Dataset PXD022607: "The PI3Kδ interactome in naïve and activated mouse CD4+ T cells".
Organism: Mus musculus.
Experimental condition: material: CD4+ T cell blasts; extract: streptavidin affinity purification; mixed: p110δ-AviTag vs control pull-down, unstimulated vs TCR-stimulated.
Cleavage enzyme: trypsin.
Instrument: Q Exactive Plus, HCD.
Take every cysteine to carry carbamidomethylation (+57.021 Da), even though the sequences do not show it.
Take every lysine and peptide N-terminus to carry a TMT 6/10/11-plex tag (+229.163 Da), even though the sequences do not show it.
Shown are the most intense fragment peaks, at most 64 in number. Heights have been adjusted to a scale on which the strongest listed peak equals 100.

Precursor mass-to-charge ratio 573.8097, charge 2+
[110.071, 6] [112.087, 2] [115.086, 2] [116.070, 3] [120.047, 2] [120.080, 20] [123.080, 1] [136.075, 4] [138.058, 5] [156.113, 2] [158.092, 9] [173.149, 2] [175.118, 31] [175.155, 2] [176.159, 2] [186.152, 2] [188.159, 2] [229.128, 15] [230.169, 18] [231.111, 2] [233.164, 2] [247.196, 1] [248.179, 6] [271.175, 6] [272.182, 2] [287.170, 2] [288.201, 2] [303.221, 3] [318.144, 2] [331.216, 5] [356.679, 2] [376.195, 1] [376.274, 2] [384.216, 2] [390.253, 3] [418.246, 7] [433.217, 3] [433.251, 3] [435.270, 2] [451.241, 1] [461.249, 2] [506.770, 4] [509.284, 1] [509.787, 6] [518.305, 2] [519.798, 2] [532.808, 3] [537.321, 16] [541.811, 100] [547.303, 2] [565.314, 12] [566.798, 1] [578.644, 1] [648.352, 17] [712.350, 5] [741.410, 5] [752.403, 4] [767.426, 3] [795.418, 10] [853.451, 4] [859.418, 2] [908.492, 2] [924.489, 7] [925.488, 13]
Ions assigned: 175.118 (y1+ +R), 288.201 (y2+ +L), 435.270 (y3+ +F), 331.216 (b1+ +T), 418.246 (b2+ +S), 565.314 (b3+ +F), 712.350 (b4+ +M[Oxidation]), 859.418 (b5+ +F), 158.092 (y1-NH3+), 271.175 (y2-NH3+), 518.305 (y4-CH4SO+), 356.679 (y5-NH3++), 752.403 (y6-CH4SO+), 547.303 (b3-H2O+), 648.352 (b4-CH4SO+), 795.418 (b5-CH4SO+), 303.221 (a1+), 390.253 (a2+), 537.321 (a3+), 541.811 (p-CH4SO++), 112.087 (imm(R-NH3)), 120.080 (imm(F)), 230.169 (whole tag)
Assignment: TSFM[Oxidation]FLR, probability 0.98
PTMs: oxidation on M4
Theoretical neutral mass: 1145.6106 Da
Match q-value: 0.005
Protein: [Pyruvate dehydrogenase (acetyl-transferring)] kinase isozyme 1, mitochondrial (Pdk1, Q8BFP9)
Neutral mass: 1145.605 Da
Stretches of unproven order: none